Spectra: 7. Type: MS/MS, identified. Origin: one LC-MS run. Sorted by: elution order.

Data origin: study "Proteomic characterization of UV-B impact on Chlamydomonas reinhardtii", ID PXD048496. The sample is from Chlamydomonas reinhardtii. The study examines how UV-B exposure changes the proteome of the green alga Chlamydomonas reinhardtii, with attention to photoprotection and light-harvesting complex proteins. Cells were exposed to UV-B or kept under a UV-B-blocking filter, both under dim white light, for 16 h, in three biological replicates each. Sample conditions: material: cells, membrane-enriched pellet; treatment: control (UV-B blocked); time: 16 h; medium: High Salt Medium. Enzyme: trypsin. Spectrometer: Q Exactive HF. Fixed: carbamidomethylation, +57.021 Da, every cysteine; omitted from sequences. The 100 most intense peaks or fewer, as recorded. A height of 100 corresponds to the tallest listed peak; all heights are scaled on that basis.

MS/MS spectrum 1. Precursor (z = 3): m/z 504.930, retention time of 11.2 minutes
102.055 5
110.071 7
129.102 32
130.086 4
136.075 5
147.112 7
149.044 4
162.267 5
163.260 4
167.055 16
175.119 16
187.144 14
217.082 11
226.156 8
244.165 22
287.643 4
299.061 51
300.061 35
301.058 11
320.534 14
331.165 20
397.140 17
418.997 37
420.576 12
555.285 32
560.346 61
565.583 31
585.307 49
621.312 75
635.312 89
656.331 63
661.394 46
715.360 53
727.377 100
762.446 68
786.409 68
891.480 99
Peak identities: [(147.112, "y1 +K"), (244.165, "y2 +P"), (715.360, "y6"), (786.409, "y7 +A"), (585.307, "b5"), (656.331, "b6 +A"), (727.377, "b7 +A"), (635.312, "b12^2"), (129.102, "y1-H2O"), (130.086, "y1-NH3"), (226.156, "y2-H2O"), (102.055, "Imm-E")]
Suggested sequence: GLREEAAAEGREPK (strong, 90%)
Observed mass: 1511.768 Da

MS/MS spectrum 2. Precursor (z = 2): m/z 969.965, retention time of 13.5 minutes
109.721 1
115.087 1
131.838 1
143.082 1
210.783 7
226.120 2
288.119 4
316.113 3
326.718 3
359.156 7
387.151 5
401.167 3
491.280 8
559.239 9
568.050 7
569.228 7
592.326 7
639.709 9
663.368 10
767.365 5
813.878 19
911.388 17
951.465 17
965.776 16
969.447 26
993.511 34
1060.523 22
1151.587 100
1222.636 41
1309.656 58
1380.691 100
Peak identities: [(491.280, "y5"), (592.326, "y6 +T"), (663.368, "y7 +A"), (993.511, "y11"), (1151.587, "y13 +SA"), (1222.636, "y14 +A"), (1309.656, "y15 +S"), (1380.691, "y16 +A"), (143.082, "b2 +AA"), (359.156, "b4 +TD"), (559.239, "b6 +AE"), (226.120, "b3-H2O"), (115.087, "a2"), (288.119, "int. ATD"), (316.113, "int. DAE"), (387.151, "int. DAEA")]
Suggested sequence: AATDAEASASASAATATATTAK (strong, 90%)
Observed mass: 1937.915 Da

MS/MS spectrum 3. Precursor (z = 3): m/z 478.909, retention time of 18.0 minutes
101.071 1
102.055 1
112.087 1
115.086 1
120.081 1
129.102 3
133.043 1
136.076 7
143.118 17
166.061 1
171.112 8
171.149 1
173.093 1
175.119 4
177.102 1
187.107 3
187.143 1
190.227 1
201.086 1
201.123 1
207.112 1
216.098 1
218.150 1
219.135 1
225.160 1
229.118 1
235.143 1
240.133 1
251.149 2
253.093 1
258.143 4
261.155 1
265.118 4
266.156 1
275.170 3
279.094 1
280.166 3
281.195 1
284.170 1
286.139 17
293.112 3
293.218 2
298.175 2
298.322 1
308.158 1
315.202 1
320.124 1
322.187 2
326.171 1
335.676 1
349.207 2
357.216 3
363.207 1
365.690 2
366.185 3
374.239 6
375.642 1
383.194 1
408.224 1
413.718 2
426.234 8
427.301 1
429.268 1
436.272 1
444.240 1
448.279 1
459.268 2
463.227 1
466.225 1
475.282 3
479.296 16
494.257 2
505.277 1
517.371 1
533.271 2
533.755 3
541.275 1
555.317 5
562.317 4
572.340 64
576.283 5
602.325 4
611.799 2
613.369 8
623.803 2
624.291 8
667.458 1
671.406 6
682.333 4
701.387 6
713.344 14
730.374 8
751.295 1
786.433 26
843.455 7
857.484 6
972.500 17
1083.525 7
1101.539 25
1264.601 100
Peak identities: [(175.119, "y1 +R"), (322.187, "y2 +F"), (730.374, "y5 +HDR"), (365.690, "y5^2"), (843.455, "y6 +L"), (972.500, "y7 +E"), (1101.539, "y8 +E"), (1264.601, "y9 +Y"), (682.333, "y10^2 +V"), (171.112, "b2 +AV"), (576.283, "y4-NH3"), (713.344, "y5-NH3"), (413.718, "y6-NH3^2"), (1083.525, "y8-H2O"), (623.803, "y9-H2O^2"), (624.291, "y9-NH3^2"), (143.118, "a2"), (251.149, "int. LH"), (253.093, "int. HD"), (265.118, "int. YE-CO"), (293.112, "int. YE"), (102.055, "Imm-E"), (112.087, "Imm-R-NH3"), (120.081, "Imm-F"), (136.076, "Imm-Y")]
Suggested sequence: AVYEELHDRFR (very strong, 99%)
Observed mass: 1433.705 Da

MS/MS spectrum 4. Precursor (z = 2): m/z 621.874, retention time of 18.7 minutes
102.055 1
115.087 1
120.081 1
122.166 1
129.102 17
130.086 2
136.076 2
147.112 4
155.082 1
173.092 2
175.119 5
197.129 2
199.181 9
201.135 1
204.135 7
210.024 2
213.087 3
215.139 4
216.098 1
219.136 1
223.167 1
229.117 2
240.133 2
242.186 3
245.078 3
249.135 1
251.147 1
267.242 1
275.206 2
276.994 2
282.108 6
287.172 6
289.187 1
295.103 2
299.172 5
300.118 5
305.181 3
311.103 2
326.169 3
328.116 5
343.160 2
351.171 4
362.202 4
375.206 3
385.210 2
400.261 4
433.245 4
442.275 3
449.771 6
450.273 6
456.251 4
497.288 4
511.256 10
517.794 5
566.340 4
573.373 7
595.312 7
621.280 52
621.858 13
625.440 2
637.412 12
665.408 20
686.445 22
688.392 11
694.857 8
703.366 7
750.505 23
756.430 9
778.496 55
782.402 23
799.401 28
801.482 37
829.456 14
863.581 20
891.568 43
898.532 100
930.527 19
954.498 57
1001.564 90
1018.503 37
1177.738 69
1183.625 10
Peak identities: [(147.112, "y1 +K"), (305.181, "y3 +SA"), (433.245, "y4 +Q"), (688.392, "y7 +AAL"), (801.482, "y8 +L"), (930.527, "y9 +E"), (1001.564, "y10 +A"), (242.186, "b2 +LK"), (129.102, "y1-H2O"), (130.086, "y1-NH3"), (287.172, "y3-H2O"), (102.055, "Imm-E")]
Suggested sequence: LKAELAALQSAK (very strong, 99%)
Observed mass: 1241.733 Da

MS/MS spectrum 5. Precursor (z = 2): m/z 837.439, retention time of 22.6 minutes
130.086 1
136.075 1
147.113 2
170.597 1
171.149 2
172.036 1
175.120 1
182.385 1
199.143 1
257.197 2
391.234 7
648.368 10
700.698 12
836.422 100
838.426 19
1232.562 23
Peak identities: [(147.113, "y1 +K"), (391.234, "y3 +PF"), (648.368, "y6 +VAS"), (199.143, "b2 +VV"), (130.086, "y1-NH3"), (171.149, "a2")]
Suggested sequence: VVNTGSM[+15.9949]HALVASPFK (strong, 90%)
Observed mass: 1672.863 Da

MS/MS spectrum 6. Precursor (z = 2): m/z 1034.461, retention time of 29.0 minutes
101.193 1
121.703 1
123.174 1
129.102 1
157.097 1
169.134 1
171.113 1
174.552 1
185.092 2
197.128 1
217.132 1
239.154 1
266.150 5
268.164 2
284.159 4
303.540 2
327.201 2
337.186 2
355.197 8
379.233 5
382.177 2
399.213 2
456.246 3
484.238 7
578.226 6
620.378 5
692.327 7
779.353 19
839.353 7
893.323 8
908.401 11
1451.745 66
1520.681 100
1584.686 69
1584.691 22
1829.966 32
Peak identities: [(692.327, "y7"), (779.353, "y8 +S"), (908.401, "y9 +E"), (1584.686, "y15"), (185.092, "b2 +SP"), (284.159, "b3 +V"), (355.197, "b4 +A"), (484.238, "b5 +E"), (129.102, "y1-H2O"), (1520.681, "y15-CH4SO"), (266.150, "b3-H2O"), (337.186, "b4-H2O"), (157.097, "a2"), (327.201, "a4"), (456.246, "a5"), (268.164, "int. PVA"), (578.226, "int. PFAM[+15.9949]D")]
Suggested sequence: SPVAEPFAM[+15.9949]DVESQSSDGAK (strong, 90%)
Observed mass: 2066.907 Da

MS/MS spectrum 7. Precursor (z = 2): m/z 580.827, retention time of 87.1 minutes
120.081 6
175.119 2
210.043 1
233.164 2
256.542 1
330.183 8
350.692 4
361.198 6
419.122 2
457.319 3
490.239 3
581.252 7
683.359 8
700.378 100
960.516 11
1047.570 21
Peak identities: [(175.119, "y1 +R"), (361.198, "y2 +W"), (490.239, "y3 +E"), (700.378, "y5 +PI"), (350.692, "y5^2"), (1047.570, "y8 +SFL"), (330.183, "b3-H2O"), (120.081, "Imm-F")]
Suggested sequence: LSFLPIEWR (very strong, 99%)
Observed mass: 1159.639 Da